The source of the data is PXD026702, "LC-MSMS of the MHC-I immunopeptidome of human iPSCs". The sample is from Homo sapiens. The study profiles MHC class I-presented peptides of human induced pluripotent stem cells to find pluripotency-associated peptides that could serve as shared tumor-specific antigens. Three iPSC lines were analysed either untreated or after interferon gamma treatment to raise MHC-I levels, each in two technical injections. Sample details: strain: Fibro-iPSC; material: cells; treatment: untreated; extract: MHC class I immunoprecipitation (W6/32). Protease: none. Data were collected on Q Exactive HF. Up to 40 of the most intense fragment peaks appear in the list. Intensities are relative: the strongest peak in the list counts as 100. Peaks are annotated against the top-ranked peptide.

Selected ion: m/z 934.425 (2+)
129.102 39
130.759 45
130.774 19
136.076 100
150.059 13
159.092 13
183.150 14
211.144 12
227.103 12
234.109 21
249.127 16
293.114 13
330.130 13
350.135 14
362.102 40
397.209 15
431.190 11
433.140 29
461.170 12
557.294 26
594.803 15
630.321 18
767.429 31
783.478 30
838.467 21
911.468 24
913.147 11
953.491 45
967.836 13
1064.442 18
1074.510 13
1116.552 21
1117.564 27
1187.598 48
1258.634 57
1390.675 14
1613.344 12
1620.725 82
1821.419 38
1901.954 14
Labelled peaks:
y1 150.06
y2 249.13
b5 557.29
b7 767.43
b8 838.47
b9 953.49
b10 1116.55
b11 1187.60
b12 1258.63
y4-H2O 461.17
internal DDV 330.13
internal ADY 350.14
internal MDD 362.10
internal PIAD 397.21
internal AMDD 433.14
imm Y 136.08
b10 iso1 1117.56
Plausible peptides:
1) LKADEPIADYAAMDDVM: confident, 99%
PTMs: none; Intensity explained: 51%; Bond coverage: 9 of 16; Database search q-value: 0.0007; Source protein: Ubiquitin carboxyl-terminal hydrolase 48 (USP48, Q86UV5); Neutral mass: 1866.835 Da; Order not shown by the fragments: L1-E5, P6-I7, M13-D15